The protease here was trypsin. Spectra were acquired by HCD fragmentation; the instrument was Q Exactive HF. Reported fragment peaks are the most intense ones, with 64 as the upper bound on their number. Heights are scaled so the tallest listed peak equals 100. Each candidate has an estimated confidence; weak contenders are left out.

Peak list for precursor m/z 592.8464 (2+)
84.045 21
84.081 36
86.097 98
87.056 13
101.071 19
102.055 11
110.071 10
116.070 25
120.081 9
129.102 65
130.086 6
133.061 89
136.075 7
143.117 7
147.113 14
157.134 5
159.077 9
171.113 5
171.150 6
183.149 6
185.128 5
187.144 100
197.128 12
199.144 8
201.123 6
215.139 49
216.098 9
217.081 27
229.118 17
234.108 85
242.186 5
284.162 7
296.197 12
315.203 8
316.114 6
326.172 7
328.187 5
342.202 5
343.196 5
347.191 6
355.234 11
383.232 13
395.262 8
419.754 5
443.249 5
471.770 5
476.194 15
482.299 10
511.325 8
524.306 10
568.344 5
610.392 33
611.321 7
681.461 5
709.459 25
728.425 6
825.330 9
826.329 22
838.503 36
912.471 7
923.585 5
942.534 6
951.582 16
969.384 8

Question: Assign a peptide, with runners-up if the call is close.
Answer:
#1 KVSPVVVEITN, firm, 99%

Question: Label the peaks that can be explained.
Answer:
  84.045 Imm-E-H2O
  84.081 Imm-K-NH3
  86.097 Imm-L/I
  87.056 Imm-N
  102.055 Imm-E
  133.061 y1
  171.150 internal-VV-CO
  187.144 internal-IT-CO
  197.128 internal-PV
  199.144 internal-VV
  201.123 internal-VE-CO
  215.139 internal-IT
  216.098 y2-H2O
  217.081 y2-NH3
  229.118 internal-VE
  234.108 y2
  284.162 internal-VSP
  296.197 internal-PVV
  315.203 b3
  328.187 internal-VVE
  342.202 internal-VEI
  347.191 y3
  355.234 b7++
  395.262 internal-PVVV
  419.754 b8++
  443.249 internal-VEIT
  511.325 b5
  524.306 internal-PVVVE
  610.392 b6
  681.461 a7
  709.459 b7
  838.503 b8
  923.585 a9
  951.582 b9

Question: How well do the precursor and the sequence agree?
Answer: Calculation gives m/z 592.8479, hence an error of -2.5 ppm.

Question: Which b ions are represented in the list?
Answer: b3, b5, b6, b7, b8 and b9.

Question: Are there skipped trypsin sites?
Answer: Count: 1. Location: after K1.

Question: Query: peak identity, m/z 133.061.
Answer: That peak, m/z 133.061, is y1: the last residue (N), charge 1+.